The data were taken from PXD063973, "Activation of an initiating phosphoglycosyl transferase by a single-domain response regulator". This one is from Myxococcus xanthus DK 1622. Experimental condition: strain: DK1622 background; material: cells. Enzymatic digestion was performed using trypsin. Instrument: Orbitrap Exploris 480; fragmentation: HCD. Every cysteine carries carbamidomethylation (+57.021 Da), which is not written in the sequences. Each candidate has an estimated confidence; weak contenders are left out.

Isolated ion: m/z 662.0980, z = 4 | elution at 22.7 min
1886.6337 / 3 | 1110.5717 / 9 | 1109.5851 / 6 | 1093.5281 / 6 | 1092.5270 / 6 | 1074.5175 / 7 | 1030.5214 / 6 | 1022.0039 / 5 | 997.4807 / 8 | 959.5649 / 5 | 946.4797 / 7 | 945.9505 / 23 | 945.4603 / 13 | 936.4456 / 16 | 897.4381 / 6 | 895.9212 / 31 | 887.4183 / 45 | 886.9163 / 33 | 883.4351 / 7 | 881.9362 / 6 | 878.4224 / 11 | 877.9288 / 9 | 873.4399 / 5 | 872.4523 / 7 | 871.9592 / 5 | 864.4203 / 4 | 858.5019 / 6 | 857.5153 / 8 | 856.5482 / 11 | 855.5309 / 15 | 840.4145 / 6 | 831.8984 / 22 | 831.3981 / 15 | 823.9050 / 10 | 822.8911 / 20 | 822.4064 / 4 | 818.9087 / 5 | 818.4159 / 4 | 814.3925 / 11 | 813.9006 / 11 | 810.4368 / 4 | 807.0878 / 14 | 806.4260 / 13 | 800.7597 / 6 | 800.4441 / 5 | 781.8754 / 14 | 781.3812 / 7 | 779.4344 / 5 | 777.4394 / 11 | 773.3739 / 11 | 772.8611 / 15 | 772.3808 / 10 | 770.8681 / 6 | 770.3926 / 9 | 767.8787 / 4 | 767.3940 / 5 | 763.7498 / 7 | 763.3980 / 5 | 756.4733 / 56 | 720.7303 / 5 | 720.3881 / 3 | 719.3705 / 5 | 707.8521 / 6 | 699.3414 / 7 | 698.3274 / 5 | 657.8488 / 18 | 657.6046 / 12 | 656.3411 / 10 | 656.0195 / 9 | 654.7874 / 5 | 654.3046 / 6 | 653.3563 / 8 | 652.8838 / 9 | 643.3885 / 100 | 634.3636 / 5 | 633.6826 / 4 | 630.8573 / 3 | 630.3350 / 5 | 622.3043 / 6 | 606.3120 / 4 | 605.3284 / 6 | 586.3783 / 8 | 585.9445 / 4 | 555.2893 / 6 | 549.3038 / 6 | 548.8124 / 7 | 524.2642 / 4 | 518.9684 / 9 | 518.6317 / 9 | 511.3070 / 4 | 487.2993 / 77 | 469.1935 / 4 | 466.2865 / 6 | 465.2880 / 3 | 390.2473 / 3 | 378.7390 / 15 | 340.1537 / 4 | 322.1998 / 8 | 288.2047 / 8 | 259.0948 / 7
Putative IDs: {"EVEEFLHAHPGVSETQVIGVPSKR": "99%"}
Theoretical neutral mass: 2644.3609 Da
Error: +0.7 ppm
Bond coverage: 13 of 23
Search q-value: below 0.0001
Source protein: AMP-binding enzyme (MXAN_1573, Q1DBZ8)
Organism: Myxococcus xanthus
Precursor neutral mass: 2644.363 Da
Stretches of unproven order: E1-V2, F5-L6, H7-H9, P10-E14, S22-R24
Marked peaks: [(643.3885, "y6"), (487.2993, "y4"), (756.4733, "y7"), (887.4183, "b16-NH3++"), (886.9163, "b16-H2O++"), (895.9212, "b16++"), (831.8984, "b15++"), (822.8911, "b15-H2O++"), (657.8488, "p-NH3++++"), (936.4456, "b17-H2O++"), (378.7390, "y7++"), (855.5309, "y8"), (806.4260, "y22+++"), (945.4603, "b17++"), (657.6046, "p-H2O++++"), (777.4394, "y15++"), (518.9684, "y15+++ iso1"), (518.6317, "y15+++"), (322.1998, "y6++"), (586.3783, "y5"), (781.3812, "b14++"), (1074.5175, "b9-H2O"), (259.0948, "internal EE"), (1093.5281, "b9 iso1"), (1092.5270, "b9"), (1030.5214, "b19++"), (707.8521, "b13-H2O++"), (763.3980, "y21+++"), (1022.0039, "b19-NH3++"), (633.6826, "y18+++"), (469.1935, "b4-H2O"), (340.1537, "b3-H2O"), (720.3881, "y20+++"), (390.2473, "y3")]